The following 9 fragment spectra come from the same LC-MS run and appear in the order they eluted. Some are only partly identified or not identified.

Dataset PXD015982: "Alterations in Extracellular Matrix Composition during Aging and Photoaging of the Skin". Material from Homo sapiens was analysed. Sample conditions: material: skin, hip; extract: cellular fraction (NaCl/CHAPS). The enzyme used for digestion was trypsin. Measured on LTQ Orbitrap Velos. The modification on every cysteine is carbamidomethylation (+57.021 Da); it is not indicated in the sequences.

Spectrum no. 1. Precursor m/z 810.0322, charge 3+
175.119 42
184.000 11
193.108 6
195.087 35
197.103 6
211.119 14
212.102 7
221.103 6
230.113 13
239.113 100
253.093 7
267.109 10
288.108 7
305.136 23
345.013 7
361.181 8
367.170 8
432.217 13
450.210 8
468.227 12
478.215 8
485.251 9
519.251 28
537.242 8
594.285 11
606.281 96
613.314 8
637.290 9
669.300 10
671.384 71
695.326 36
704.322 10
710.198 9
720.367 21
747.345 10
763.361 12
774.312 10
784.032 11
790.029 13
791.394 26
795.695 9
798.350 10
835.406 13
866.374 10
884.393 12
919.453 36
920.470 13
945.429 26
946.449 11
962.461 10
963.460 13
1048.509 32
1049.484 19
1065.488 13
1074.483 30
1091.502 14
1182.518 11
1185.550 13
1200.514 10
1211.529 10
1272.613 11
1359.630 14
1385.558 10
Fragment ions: y_1 +R = 175.119; y_3 +GE = 361.181; y_4 +A = 432.217; y_5 +S = 519.251; y_6 +S = 606.281; y_7 +R(+0.98) = 763.361; y_9 +QA = 962.461; y_10 +E = 1091.502; b_2 +HT = 239.113; b_3 +Q = 367.170; b_9 = 884.393; b_10 2+ +A = 478.215; b_13 +ASS = 1200.514; b_14 2+ +H = 669.300; y_9-NH3 = 945.429; y_10-NH3 = 1074.483; y_11-NH3 = 1211.529; b_2-H2O = 221.103; b_4-H2O = 450.210; b_5-H2O = 537.242; b_9-H2O = 866.374; b_13-H2O = 1182.518; a_2 = 211.119; internal TQ-H2O = 212.102; internal TQ = 230.113; internal HE = 267.109
Likeliest peptide: HTQTSSGGQAASSHEQAR(+0.98)SSAGER (high)
Modifications: citrullination on R18
Formula: C93H150N36O41
Calculated monoisotopic mass: 2427.0759 Da
Cleavages seen: 13 of 23

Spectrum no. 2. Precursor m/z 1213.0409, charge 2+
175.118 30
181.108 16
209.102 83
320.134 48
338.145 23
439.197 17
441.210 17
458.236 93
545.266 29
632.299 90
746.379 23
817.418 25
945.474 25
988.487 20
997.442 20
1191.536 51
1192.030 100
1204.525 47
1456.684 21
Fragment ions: y_1 +R = 175.118; y_4 +PGE = 458.236; y_5 +S = 545.266; y_6 +S = 632.299; y_9 +Q(+0.98)AR = 988.487; b_2 +HA = 209.102; b_3 +E = 338.145; b_4 +T = 439.197; b_11 = 997.442; y_4-NH3 = 441.210; b_3-H2O = 320.134; a_2 = 181.108; prec-NH3 2+ = 1204.525
Likeliest peptide: HAETSSGGQAASSHEQ(+0.98)ARSSPGER (low) or HAETSSGGQ(+0.98)AASSHEQARSSPGER (very low) or HAETSSGGQAASSHEQARSSPGER at M+1 (very low)
The 1 Da shift has two readings: isotope or deamidation.

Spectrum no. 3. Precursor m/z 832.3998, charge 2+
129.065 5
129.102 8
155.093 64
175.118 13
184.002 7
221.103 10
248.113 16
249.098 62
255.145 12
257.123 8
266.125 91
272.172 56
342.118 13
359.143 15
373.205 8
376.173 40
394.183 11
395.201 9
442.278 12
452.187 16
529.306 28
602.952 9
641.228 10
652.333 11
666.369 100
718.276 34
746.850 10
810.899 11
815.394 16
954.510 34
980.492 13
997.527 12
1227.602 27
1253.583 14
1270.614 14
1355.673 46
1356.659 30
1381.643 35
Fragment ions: y_1 +R = 175.118; y_2 +P = 272.172; y_4 +GI = 442.278; y_5 +S = 529.306; y_6 +H = 666.369; b_2 +HQ = 266.125; y_2-NH3 = 255.145; y_13-NH3 = 1381.643; b_2-H2O = 248.113; b_2-NH3 = 249.098; internal HSGI = 395.201
Likeliest peptide: HQQ(+0.98)SADSSRHSGIPR (moderate) or HQQSADSSRHSGIPR at M+1 (very low)
The 1 Da shift has two readings: isotope or deamidation.

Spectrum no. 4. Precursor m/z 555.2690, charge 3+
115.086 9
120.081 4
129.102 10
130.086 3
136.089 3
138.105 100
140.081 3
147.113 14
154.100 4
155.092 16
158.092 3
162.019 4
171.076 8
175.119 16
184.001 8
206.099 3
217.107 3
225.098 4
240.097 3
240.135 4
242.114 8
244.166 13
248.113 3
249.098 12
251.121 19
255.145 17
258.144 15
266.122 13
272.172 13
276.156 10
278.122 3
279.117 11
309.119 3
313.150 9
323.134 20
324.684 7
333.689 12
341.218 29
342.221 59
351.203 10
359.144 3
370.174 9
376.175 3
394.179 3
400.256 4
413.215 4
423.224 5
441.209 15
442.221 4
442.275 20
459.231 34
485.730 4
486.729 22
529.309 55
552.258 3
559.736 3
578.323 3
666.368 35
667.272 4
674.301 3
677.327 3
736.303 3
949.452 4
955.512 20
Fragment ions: y_1 +R = 175.119; y_2 +P = 272.172; y_4 +GI = 442.275; y_5 +S = 529.309; y_6 +H = 666.368; y_6 2+ = 333.689; b_2 +HQ = 266.122; b_3 +Q = 394.179; b_5 +SA = 552.258; b_6 +D = 667.272; y_1-NH3 = 158.092; y_2-NH3 = 255.145; y_6-H2O 2+ = 324.684; b_2-H2O = 248.113; b_2-NH3 = 249.098; b_3-H2O = 376.175; b_7-H2O = 736.303; internal SGI-H2O = 240.135; internal SGI = 258.144
Likeliest peptide: HQQSADSSRHSGIPR at M+1 (high)
Modifications: none
Formula: C66H107N27O24
Calculated monoisotopic mass: 1661.7982 Da
Cleavages seen: 9 of 14

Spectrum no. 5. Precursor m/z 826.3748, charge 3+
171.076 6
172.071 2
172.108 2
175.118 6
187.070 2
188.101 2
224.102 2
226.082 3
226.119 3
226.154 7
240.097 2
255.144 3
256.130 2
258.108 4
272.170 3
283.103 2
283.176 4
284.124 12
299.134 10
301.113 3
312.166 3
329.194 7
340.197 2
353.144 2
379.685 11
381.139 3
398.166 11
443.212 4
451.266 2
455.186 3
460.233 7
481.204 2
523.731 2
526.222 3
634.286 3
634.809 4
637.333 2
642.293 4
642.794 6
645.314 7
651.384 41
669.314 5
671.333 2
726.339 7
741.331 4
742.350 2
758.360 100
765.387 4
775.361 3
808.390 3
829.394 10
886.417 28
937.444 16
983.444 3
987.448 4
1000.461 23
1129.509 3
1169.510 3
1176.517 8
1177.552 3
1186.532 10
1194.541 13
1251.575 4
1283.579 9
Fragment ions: y_1 +R = 175.118; y_2 +P = 272.170; y_3 +G = 329.194; y_4 +M = 460.233; y_6 +GQ = 645.314; y_7 +P(+15.99) = 758.360; y_7 2+ = 379.685; y_8 +A = 829.394; y_9 +G = 886.417; y_10 +N = 1000.461; y_11 +E = 1129.509; y_12 +G = 1186.532; y_13 +P = 1283.579; y_13 2+ = 642.293; b_4 = 301.113; b_5 +P = 398.166; b_7 +AG = 526.222; b_10 +PKG = 808.390; b_11 +E = 937.444; b_14 +P(+15.99)GS = 1194.541; y_2-NH3 = 255.144; y_3-NH3 = 312.166; y_4-NH3 = 443.212; y_7-NH3 = 741.331; y_10-NH3 = 983.444; y_12-NH3 = 1169.510; b_3-H2O = 226.082; b_4-H2O = 283.103; b_14-H2O = 1176.517; internal P(+15.99)G = 171.076; internal NG = 172.071; internal DA = 187.070; internal AGP = 226.119; internal PK = 226.154; internal P(+15.99)GS-H2O = 240.097; internal P(+15.99)GS = 258.108; internal GPK = 283.176; internal PGE = 284.124; internal P(+15.99)GQ = 299.134; internal GPKG = 340.197; internal PAGPK = 451.266; internal PGENG = 455.186
Likeliest peptide: GDAGPAGPKGEP(+15.99)GSPGENGAP(+15.99)GQMGPR (moderate)

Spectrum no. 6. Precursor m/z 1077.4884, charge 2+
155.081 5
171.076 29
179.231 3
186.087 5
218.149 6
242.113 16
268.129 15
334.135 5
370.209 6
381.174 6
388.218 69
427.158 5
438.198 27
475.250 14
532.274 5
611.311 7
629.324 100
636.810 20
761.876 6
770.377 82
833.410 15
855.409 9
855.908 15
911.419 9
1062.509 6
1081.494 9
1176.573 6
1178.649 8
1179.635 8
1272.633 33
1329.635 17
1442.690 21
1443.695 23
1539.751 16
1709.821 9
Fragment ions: y_2 +AK = 218.149; y_4 +P(+15.99)G = 388.218; y_5 +S = 475.250; y_6 +G = 532.274; y_7 +P = 629.324; y_9 +GF = 833.410; y_12 +GTA = 1062.509; y_14 +PP(+15.99) = 1272.633; y_14 2+ = 636.810; y_15 +G = 1329.635; y_16 +P(+15.99) = 1442.690; y_17 +P = 1539.751; y_17 2+ = 770.377; y_19 +P(+15.99)G = 1709.821; y_19 2+ = 855.409; y_4-H2O = 370.209; y_7-H2O = 611.311; y_17-NH3 2+ = 761.876; b_5-H2O = 427.158; internal GP = 155.081; internal P(+15.99)G = 171.076; internal GQ = 186.087; internal QP(+15.99) = 242.113; internal P(+15.99)GP = 268.129; internal P(+15.99)GPP(+15.99) = 381.174; internal P(+15.99)GPP(+15.99)G = 438.198; y_19 2+ isotope = 855.908; y_16 isotope = 1443.695
Likeliest peptide: GSDGQP(+15.99)GPP(+15.99)GPP(+15.99)GTAGFPGSP(+15.99)GAK (moderate)

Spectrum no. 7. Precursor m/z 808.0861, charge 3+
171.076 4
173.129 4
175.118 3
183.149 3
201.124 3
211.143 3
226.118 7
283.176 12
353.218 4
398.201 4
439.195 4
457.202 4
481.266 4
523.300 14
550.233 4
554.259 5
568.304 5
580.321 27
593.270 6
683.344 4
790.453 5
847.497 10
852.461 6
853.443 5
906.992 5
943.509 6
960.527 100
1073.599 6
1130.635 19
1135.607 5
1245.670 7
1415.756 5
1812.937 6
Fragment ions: y_1 +R = 175.118; y_5 = 523.300; y_6 +G = 580.321; y_8 +PI = 790.453; y_10 +P(+15.99)G = 960.527; y_11 +L = 1073.599; y_12 +G = 1130.635; y_10-NH3 = 943.509; b_8-H2O = 593.270; internal P(+15.99)G = 171.076; internal PI-CO = 183.149; internal PI = 211.143; internal GAP = 226.118; internal PGK = 283.176; internal PGKD = 398.201; internal P(+15.99)GSAGA = 457.202
Likeliest peptide: GPP(+15.99)GSAGAPGKDGLNGLP(+15.99)GPIGPPGPR (very low) or GP(+15.99)PGSAGAPGKDGLNGLP(+15.99)GPIGPPGPR (very low)
Same sequence; the site is what is uncertain.

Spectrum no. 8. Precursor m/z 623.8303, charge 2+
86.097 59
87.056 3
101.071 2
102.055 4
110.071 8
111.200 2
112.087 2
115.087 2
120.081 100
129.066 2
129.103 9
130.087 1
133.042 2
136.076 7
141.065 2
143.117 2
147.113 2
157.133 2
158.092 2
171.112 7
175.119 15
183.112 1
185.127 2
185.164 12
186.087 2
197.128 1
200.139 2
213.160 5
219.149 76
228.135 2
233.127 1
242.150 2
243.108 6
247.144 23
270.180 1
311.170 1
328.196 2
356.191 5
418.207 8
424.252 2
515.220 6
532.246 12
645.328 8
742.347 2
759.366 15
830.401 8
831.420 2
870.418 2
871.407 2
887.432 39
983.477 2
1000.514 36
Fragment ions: y_1 +R = 175.119; y_4 +GGE = 418.207; y_5 +N = 532.246; y_6 +L = 645.328; y_7 +N = 759.366; y_9 +GA = 887.432; y_10 +L = 1000.514; b_2 +FV = 247.144; y_1-NH3 = 158.092; y_5-NH3 = 515.220; y_7-NH3 = 742.347; a_2 = 219.149; internal GA-CO = 101.071; internal GA = 129.066; internal LG-CO = 143.117; internal LG = 171.112; internal VL-CO = 185.164; internal AN = 186.087; internal NL-CO = 200.139; internal VL = 213.160; internal NL = 228.135; internal LGA = 242.150; internal GAN = 243.108; internal VLG = 270.180; internal LGAN = 356.191; L/I immonium = 86.097; N immonium = 87.056; E immonium = 102.055; R-NH3 immonium = 112.087; F immonium = 120.081
Likeliest peptide: FVLGANLNGGER (very high)
Modifications: none
Formula: C54H87N17O17
Calculated monoisotopic mass: 1245.6466 Da
Cleavages seen: 7 of 11

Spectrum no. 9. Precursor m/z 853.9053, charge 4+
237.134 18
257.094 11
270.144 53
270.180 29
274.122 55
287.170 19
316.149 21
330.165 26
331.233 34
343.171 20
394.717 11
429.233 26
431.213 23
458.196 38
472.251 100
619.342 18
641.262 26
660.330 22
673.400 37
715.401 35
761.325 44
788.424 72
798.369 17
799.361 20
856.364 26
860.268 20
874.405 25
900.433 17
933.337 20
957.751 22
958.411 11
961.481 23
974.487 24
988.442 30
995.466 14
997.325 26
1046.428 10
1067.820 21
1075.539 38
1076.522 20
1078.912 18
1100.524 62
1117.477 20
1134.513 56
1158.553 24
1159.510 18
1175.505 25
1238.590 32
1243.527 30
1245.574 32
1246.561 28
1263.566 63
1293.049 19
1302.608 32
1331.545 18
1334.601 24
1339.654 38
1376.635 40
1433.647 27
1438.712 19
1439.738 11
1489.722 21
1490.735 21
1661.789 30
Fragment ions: none made
Likeliest peptide: no reliable match